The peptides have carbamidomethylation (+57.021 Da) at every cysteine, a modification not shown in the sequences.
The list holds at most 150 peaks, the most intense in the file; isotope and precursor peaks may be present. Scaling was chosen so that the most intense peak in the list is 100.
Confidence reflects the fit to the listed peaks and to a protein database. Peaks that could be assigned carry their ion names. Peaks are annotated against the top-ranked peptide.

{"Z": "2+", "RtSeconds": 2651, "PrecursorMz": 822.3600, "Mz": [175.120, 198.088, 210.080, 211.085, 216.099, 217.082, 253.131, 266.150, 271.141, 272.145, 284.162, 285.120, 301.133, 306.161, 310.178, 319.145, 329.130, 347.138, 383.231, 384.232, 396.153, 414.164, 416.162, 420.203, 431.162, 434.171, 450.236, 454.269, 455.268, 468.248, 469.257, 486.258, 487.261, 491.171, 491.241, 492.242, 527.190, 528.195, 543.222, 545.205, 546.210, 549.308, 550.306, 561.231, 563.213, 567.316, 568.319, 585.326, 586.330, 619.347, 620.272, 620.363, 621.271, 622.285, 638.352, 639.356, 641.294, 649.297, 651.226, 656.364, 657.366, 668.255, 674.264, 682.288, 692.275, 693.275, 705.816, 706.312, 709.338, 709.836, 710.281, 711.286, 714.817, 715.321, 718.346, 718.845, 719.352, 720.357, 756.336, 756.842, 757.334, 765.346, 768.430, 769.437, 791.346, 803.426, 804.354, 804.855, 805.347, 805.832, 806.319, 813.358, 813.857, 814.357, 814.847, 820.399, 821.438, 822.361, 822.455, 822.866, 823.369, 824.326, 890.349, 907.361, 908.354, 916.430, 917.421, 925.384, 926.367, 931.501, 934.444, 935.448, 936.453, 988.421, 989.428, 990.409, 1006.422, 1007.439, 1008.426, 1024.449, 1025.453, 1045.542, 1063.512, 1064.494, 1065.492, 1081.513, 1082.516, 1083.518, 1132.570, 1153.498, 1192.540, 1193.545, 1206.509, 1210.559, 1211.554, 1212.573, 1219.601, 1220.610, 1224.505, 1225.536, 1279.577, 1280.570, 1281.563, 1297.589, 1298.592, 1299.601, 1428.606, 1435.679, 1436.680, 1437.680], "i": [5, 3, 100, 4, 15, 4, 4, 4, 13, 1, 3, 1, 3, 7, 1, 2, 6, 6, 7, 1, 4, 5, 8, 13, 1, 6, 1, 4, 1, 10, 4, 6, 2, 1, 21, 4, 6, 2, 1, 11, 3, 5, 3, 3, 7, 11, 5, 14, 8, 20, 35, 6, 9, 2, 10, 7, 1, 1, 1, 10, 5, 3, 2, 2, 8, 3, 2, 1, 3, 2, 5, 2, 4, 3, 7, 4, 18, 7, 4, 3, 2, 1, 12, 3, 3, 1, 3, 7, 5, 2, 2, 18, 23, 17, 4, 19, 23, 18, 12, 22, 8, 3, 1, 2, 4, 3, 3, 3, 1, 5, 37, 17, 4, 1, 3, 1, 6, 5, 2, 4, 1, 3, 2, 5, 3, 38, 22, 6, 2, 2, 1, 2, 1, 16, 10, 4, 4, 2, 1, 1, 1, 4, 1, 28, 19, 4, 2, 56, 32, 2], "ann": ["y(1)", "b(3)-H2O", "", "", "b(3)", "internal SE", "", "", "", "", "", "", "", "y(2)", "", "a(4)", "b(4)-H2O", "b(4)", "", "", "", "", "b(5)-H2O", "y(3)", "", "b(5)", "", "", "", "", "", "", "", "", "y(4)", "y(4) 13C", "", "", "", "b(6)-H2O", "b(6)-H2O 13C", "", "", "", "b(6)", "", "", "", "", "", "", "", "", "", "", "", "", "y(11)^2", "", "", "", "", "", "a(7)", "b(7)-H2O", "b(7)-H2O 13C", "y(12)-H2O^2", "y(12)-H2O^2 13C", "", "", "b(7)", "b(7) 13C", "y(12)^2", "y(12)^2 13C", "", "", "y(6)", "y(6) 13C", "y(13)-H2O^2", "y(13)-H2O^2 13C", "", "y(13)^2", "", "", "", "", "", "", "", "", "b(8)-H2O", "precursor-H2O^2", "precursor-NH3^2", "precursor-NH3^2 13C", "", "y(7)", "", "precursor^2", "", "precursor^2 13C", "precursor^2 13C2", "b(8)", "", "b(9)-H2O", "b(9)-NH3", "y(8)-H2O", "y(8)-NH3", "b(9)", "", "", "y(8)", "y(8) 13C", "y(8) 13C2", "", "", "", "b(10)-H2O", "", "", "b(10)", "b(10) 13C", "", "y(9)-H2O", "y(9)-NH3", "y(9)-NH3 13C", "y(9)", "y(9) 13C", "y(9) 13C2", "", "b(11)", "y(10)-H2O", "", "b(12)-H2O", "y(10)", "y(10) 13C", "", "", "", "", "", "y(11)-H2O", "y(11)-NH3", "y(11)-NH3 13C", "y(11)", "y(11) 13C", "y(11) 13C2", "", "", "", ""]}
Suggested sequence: GGTMSEFNTVEANMR
Confidence: 0.90
Share of listed intensity explained: 49%; Cleavages seen: 13 of 14; Protein match: Glutamate--cysteine ligase catalytic subunit (GCLC, P48506); Organism: Homo sapiens

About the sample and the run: The sample was sourced from Homo sapiens. Fragment ions were generated by HCD.